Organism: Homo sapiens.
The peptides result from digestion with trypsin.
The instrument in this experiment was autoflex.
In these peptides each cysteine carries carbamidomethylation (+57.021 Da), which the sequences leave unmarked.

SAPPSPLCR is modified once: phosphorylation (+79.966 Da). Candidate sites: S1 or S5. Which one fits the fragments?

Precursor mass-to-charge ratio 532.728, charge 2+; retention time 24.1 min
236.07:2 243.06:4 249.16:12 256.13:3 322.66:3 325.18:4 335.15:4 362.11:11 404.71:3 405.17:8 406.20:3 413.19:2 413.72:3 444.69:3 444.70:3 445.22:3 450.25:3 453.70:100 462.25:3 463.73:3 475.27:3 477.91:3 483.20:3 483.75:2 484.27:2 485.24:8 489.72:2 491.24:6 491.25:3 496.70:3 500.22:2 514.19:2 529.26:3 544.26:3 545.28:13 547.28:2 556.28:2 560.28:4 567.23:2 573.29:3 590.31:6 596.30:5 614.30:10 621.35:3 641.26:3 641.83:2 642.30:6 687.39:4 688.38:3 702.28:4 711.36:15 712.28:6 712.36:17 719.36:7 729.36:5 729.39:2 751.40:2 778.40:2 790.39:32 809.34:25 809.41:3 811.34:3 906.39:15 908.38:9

So it is S5: SAPPS(+79.97)PLCR. Supporting ion data: y7^2+ at 453.70, y6 at 809.34 and y7 at 906.39. Fit: S5, not S1.

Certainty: almost certain
Peak labels:
- b3, 256.13
- y2, 335.15
- internal-PPS(+79.97), 362.11
- y7-H3PO4^2+, 404.71
- y6^2+, 405.17
- y7-H2O^2+, 444.70
- y7^2+, 453.70
- y4, 545.28
- y5-H3PO4, 614.30
- y6-H3PO4, 711.36
- y5, 712.28
- y6, 809.34
- y7, 906.39